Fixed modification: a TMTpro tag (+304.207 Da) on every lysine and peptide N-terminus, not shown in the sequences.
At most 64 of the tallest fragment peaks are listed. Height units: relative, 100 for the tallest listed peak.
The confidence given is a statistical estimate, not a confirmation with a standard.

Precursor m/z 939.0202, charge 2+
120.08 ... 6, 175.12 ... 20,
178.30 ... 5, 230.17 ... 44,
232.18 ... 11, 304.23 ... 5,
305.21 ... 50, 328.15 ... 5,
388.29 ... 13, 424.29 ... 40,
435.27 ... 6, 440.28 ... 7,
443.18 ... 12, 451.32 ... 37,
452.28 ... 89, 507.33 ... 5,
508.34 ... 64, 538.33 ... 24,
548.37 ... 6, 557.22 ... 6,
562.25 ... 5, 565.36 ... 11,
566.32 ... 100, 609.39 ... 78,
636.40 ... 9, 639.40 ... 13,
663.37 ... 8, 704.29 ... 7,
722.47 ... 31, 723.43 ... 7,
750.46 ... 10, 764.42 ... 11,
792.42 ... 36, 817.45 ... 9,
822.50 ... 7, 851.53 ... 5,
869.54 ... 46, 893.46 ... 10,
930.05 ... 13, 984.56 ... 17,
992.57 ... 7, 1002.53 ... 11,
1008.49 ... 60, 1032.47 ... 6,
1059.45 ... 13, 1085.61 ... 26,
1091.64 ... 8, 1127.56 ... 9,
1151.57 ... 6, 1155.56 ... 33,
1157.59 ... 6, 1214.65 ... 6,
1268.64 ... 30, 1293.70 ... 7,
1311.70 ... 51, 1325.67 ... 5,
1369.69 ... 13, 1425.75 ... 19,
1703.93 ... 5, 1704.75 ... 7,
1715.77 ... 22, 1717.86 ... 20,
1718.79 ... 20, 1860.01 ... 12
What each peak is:
120.08 immonium F
305.21 intact tag
328.15 internal PET
424.29 a1+
435.27 y5++
443.18 internal PETD
451.32 y1+
452.28 b1+
508.34 y2+
538.33 a2+
566.32 b2+
609.39 y3+
663.37 b3+
722.47 y4+
764.42 a4+
792.42 b4+
851.53 y5-H2O+
869.54 y5+
893.46 b5+
984.56 y6+
1008.49 b6+
1085.61 y7+
1127.56 a7+
1155.56 b7+
1214.65 y8+
1268.64 b8+
1293.70 y9-H2O+
1311.70 y9+
1369.69 b9+
1425.75 y10+
Leading candidate: FNPETDFLTGK
Estimated confidence: 99%
Mods: only the fixed ones
Formula: C74[13C]14H135N15[15N]4O25
Calculated monoisotopic mass: 1876.0228 Da
Explained intensity: 72%
Cleavages seen: 10 of 10
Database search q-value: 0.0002
Protein: Aconitate hydratase, mitochondrial (Aco2, Q99KI0)
Location: 507-517
Taxon: Mus musculus

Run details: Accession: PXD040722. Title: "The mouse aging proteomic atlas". The sample originates from Mus musculus. The sample: strain: C57BL/6J; genotype: wild type; mixed in run: ages 6, 15, 24 and 30 months. Proteins were cut into peptides with trypsin. Instrument for these spectra: Orbitrap Fusion Lumos.